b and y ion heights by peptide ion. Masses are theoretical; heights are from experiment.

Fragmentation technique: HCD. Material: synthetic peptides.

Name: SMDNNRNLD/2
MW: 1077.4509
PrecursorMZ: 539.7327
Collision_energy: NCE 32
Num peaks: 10
134.045 4 y1
219.080 16 b2
247.129 6 y2
334.107 5 b3
517.273 6 y4
631.316 16 y5
745.359 33 y6
832.337 26 b7
860.386 100 y7
991.426 5 y8

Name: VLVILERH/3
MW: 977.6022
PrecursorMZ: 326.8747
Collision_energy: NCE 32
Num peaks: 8
156.077 28 y1
213.160 35 b2
312.178 15 y2
334.198 4 y5++
441.220 31 y3
554.305 100 y4
667.389 61 y5
766.457 10 y6

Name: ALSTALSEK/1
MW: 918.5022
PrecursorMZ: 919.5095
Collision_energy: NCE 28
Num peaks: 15
147.113 8 y1
185.128 9 b2
272.160 5 b3
276.155 12 y2
363.187 100 y3
373.208 28 b4
444.245 93 b5
476.271 89 y4
547.309 47 y5
557.329 36 b6
644.361 17 b7
648.356 33 y6
735.388 61 y7
773.404 14 b8
848.472 6 y8